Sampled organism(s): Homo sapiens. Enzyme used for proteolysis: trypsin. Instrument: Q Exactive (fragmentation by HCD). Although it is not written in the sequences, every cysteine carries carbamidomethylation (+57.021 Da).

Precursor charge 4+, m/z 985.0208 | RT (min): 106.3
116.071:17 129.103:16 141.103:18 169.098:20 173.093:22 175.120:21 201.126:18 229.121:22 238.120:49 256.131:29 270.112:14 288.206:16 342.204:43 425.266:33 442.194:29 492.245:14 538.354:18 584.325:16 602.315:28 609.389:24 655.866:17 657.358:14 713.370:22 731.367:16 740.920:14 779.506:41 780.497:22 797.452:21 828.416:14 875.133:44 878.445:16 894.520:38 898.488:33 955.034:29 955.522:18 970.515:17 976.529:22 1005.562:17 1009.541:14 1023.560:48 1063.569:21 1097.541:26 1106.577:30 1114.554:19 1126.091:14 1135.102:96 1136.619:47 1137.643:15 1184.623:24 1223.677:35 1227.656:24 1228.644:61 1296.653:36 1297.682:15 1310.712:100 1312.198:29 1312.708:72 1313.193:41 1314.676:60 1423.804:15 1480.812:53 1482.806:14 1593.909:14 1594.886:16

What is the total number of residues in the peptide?
38 residues.

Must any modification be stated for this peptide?
Yes, it has deamidation on Q30.

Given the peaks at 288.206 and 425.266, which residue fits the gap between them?
Delta = 137.060; match: histidine (H) (residue mass 137.059).

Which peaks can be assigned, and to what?
  141.103 internal PA-CO
  169.098 internal PA
  175.120 y1
  201.126 a2
  229.121 b2
  238.120 internal SPA-H2O
  256.131 internal SPA
  288.206 y2
  342.204 b3
  425.266 y3
  538.354 y4
  584.325 b5
  609.389 y5
  655.866 y12++
  713.370 b6
  740.920 y14++
  779.506 y7
  797.452 y15++
  875.133 y26+++
  894.520 y8
  898.488 y17++
  955.034 y18++
  970.515 b8
  1005.562 y19++
  1009.541 b9-H2O
  1023.560 y9
  1097.541 b10-NH3
  1106.577 y21++
  1114.554 b10
  1126.091 y22-H2O++
  1135.102 y22++
  1184.623 y23++
  1223.677 y11
  1227.656 b11
  1296.653 b12-H2O
  1297.682 b12-NH3
  1310.712 y12
  1312.198 y26++
  1312.708 y26++ 13C
  1314.676 b12
  1423.804 y13
  1480.812 y14
  1482.806 b14
  1593.909 y15

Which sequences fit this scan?
LDLLEEKEGSLSPASVGSDTLSDLGISSLQ(deam)DGLALHIR, almost certain

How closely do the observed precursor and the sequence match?
A theoretical m/z of 985.0127 puts the error at +8.3 ppm.

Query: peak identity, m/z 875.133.
The peak at m/z 875.133 is the ion y26+++, which here means the last 26 residues (PASVGSDTLSDLGISSLQDGLALHIR), charge 3+.

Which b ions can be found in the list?
b2, b3, b5, b6, b8, b10, b11, b12 and b14.

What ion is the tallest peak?
The peak at m/z 1310.712 is assigned to y12, which represents the last 12 residues (SSLQDGLALHIR), charge 1+.